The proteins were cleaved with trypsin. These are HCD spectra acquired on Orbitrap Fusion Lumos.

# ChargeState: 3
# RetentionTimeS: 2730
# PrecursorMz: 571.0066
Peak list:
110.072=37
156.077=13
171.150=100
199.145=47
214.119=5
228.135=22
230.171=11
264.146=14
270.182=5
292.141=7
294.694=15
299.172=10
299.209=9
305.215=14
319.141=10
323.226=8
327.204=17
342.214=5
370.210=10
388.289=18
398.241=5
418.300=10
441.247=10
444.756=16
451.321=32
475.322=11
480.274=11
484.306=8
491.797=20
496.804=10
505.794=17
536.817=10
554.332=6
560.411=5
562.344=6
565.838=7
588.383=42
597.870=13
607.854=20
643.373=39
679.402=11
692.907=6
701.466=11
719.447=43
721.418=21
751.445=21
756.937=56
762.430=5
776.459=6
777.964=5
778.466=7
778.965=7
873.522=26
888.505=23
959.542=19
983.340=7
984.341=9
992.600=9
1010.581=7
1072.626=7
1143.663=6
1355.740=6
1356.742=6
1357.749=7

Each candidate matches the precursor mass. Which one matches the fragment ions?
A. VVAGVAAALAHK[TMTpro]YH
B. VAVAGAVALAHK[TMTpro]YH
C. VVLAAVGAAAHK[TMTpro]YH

The answer is A, VVAGVAAALAHK[TMTpro]YH.

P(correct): 99%
What each peak is:
110.072,Imm-H
156.077,y1
171.150,a2
199.145,b2
214.119,int AAA
228.135,int VAG
270.182,b3
299.172,int AGVA
299.209,a4
305.215,tag ion
319.141,y2
327.204,b4
444.756,y4^2+
480.274,y5^2+
536.817,y6^2+
607.854,y8^2+
643.373,y9^2+
692.907,y10^2+
721.418,y11^2+
751.445,y3
756.937,y12^2+
778.466,b13^2+
778.965,b13^2+ M+1
888.505,y4
959.542,y5
1072.626,y6
1143.663,y7